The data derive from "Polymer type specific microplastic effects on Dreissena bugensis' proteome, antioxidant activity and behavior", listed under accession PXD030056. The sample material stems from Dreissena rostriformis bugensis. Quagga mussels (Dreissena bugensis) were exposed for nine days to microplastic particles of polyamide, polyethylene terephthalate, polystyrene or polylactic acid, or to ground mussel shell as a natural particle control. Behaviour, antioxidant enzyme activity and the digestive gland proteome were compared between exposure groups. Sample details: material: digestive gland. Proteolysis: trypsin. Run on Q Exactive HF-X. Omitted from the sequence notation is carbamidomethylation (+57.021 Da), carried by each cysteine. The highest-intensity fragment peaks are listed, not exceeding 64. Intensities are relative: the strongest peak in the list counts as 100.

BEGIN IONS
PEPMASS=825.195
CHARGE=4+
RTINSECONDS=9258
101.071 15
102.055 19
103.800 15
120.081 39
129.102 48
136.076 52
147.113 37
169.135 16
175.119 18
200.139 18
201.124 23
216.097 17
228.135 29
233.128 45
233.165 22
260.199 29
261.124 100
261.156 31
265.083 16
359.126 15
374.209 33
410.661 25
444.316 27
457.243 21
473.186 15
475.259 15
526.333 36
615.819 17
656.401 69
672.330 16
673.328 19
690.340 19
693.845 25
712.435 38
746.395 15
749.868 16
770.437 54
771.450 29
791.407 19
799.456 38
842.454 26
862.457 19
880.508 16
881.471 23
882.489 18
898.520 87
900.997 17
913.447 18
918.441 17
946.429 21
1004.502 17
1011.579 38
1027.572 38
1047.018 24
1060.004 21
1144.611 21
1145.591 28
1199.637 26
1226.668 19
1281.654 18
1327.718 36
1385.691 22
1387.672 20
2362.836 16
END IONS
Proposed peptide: KGQVLSVSVEEDNIVPYITNTLQNPDLALK
Estimated probability: 0.90
Next best: none found
PTMs: none | Formula: C146H241N37O49 | Calculated mass: 3296.7504 Da | Bond coverage: 14 of 29 | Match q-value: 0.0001 | Source protein: Clathrin heavy chain linker core motif domain-containing protein (DPMN_010658, A0A9D4N2N6) | Measured neutral mass: 3296.751 Da | Residues the ladder does not order: K1-L5, S6-V7, E11-N13, I14-I18, N20-T21, L22-Q23, P25-D26, L27-A28
Ions assigned:
101.071  imm Q
102.055  imm E
129.102  y1-18
136.076  imm Y
147.113  y1
260.199  y2
374.209  int PYI
444.316  y4
473.186  int VEED
526.333  b5
656.401  y6
690.340  int PYITNT
712.435  b7
770.437  y7
799.456  b8
842.454  y15-17(2+)
880.508  b9-18
881.471  y8-17
898.520  b9
1011.579  y9
1027.572  b10
1226.668  y11
1327.718  y12
1385.691  b13